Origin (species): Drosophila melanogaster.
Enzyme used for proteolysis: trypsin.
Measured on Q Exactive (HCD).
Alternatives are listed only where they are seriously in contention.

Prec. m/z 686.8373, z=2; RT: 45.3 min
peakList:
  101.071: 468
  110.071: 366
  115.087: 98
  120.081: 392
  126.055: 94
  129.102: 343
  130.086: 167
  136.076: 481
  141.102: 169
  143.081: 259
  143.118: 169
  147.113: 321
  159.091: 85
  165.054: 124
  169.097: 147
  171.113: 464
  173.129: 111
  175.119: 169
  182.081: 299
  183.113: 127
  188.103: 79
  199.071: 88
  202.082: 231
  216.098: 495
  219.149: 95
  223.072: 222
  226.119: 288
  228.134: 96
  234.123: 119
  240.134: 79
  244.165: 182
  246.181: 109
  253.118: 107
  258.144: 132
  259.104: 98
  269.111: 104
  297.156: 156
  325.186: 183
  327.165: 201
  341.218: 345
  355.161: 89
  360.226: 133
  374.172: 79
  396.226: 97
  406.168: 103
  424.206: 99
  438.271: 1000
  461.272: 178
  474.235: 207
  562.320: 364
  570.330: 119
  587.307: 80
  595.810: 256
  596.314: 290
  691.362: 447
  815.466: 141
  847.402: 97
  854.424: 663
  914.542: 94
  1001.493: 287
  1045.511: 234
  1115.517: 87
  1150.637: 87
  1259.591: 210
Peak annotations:
| m/z | ion |
|---|---|
| 854.424 | y7 |
| 136.076 | immonium Y |
| 171.113 | b2 |
| 691.362 | y6 |
| 120.081 | immonium F |
| 562.320 | y5 |
| 129.102 | y1-H2O |
| 147.113 | y1 |
| 1001.493 | y8 |
| 1259.591 | y11 |
| 461.272 | y4 |
| 143.118 | a2 |
| 130.086 | y1-NH3 |
| 360.226 | y3 |
| 258.144 | b3 |
| 246.181 | y2 |
| 406.168 | internal GSNF |
| 259.104 | internal GSN |
| 355.161 | b4-NH3 |
| 240.134 | b3-H2O |
Best hit: IGSNFYETTNVK - fairly high, 90%
Formula: C61H93N15O21 | Calculated monoisotopic mass: 1371.6670 Da | Mass error: -5.1 ppm | Intensity explained: 38% | Backbone bonds with an ion: 11 of 11 | Species: Drosophila melanogaster | Observed mass: 1371.660 Da